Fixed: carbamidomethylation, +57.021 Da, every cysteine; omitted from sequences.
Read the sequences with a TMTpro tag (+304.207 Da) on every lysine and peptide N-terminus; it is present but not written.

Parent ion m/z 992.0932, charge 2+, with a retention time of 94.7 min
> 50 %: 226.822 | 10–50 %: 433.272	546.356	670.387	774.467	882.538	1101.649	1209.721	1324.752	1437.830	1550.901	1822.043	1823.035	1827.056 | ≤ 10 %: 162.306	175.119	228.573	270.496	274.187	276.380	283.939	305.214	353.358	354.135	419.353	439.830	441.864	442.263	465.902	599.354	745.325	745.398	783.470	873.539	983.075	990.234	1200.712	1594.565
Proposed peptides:
1) QILDVLDVIAPVEVR (0.50)
2) QILDVIDVIAPVEVR (0.50)
Measured neutral mass: 1982.172 Da
Peak labels under the best match: 175.12 y1 | 274.19 y2 | 305.21 whole tag | 433.27 b1 | 546.36 b2 | 599.35 y5 | 670.39 y6 | 774.47 b4 | 783.47 y7 | 873.54 b5 | 882.54 y8 | 1101.65 b7 | 1200.71 b8 | 1209.72 y11 | 1324.75 y12 | 1437.83 y13 | 1550.90 y14

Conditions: Proteolysis was carried out with trypsin. MS instrument: Orbitrap Fusion Lumos.